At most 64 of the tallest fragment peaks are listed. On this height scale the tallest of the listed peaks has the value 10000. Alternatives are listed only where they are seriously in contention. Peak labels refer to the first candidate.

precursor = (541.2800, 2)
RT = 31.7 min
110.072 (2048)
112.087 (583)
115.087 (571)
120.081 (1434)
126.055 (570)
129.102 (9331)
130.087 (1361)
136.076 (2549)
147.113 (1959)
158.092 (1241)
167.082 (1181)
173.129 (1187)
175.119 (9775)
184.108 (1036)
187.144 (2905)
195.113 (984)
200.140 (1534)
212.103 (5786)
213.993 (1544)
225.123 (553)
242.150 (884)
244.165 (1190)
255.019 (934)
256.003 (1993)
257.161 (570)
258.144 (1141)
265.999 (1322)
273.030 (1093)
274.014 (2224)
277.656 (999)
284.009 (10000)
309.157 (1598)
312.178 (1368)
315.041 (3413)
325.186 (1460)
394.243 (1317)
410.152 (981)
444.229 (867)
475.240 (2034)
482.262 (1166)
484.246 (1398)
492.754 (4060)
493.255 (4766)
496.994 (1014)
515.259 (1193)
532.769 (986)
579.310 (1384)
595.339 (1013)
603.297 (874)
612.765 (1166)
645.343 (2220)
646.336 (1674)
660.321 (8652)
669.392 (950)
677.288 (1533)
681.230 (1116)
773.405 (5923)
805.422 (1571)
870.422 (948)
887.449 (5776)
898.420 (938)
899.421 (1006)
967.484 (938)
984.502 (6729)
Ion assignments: [(175.119, "y1"), (660.321, "y5"), (984.502, "y8"), (773.405, "y6"), (212.103, "int PN"), (887.449, "y7"), (493.255, "y8^2 M+1"), (492.754, "y8^2"), (136.076, "immonium Y"), (110.072, "immonium H"), (475.240, "y3"), (309.157, "b3"), (325.186, "int PNL"), (484.246, "y8-NH3^2"), (312.178, "y2"), (158.092, "y1-NH3"), (184.108, "int PN-CO"), (532.769, "parent-NH3^2"), (195.113, "b2"), (870.422, "y7-NH3"), (967.484, "y8-NH3"), (603.297, "y4"), (444.229, "y7^2"), (112.087, "immonium R-NH3")]
Peptide call: PPNLGQYHR (confident)
Mods: none
Formula: C48H72N16O13
Monoisotopic mass: 1080.5465 Da
Explained intensity: 51%
Protein: Dedicator of cytokinesis protein 8 (DOCK8, Q8NF50)
Protein's organism: Homo sapiens
Observed mass: 1080.545 Da

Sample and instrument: Sampled organism(s): Homo sapiens. The technique used to fragment the peptides was HCD.